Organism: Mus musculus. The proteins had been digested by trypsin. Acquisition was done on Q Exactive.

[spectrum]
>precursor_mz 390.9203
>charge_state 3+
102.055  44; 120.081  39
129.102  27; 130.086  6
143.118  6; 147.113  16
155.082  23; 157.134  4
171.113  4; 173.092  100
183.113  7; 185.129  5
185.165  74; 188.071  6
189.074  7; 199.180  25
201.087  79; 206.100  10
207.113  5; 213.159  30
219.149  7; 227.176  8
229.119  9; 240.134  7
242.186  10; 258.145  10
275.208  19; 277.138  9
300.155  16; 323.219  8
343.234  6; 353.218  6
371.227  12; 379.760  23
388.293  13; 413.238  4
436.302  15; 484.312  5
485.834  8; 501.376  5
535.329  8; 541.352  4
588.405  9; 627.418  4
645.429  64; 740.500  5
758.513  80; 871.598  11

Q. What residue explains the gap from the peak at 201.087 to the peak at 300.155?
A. Spacing 99.068 -> valine (V), residue mass 99.068.

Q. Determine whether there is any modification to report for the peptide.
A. No, nothing to report.

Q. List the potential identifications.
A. AEVILGSIIKK
How sure: 99%

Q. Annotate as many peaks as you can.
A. imm. E (102.055), y1-H2O (129.102), y1-NH3 (130.086), internal LG-CO (143.118), y1 (147.113), internal LG (171.113), a2 (173.092), internal VI-CO (185.165), internal IL-CO (199.180), b2 (201.087), internal VI (213.159), internal IL (227.176), internal EV (229.119), internal LGS-H2O (240.134), internal IK (242.186), internal LGS (258.145), y2 (275.208), b3 (300.155), y6++ (323.219), internal ILGS (371.227), y7++ (379.760), y3 (388.293), b4 (413.238), y8++ (436.302), y9++ (485.834), y4 (501.376), y10-H2O++ (541.352), y5 (588.405), y6-H2O (627.418), y6 (645.429), y7-H2O (740.500), y7 (758.513), y8 (871.598)